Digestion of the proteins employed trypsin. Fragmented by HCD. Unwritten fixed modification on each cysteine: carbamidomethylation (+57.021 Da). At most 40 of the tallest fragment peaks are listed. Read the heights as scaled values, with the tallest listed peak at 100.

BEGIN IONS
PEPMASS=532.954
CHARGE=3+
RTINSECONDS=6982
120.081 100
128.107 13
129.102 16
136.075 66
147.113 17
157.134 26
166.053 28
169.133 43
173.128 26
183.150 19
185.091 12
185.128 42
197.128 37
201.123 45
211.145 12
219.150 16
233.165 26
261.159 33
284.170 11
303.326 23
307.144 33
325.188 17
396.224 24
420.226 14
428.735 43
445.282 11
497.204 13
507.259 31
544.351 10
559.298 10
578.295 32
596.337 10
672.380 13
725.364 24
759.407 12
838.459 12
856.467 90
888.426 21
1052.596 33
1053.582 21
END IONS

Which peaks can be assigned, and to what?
[(120.081, "imm F"), (129.102, "y(1)-H2O"), (136.075, "imm Y"), (147.113, "y(1)"), (173.128, "a(2)"), (201.123, "b(2)"), (307.144, "y(2)"), (325.188, "int(PLN)"), (396.224, "int(PLNA)"), (420.226, "y(3)"), (507.259, "y(4)"), (578.295, "y(5)"), (596.337, "b(6)"), (725.364, "y(6)"), (888.426, "y(7)")]

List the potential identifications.
VTPLNALYFASLCK [99%]

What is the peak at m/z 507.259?
The annotation at m/z 507.259 is y(4), which stands for the last 4 residues (SLCK), charge 1+.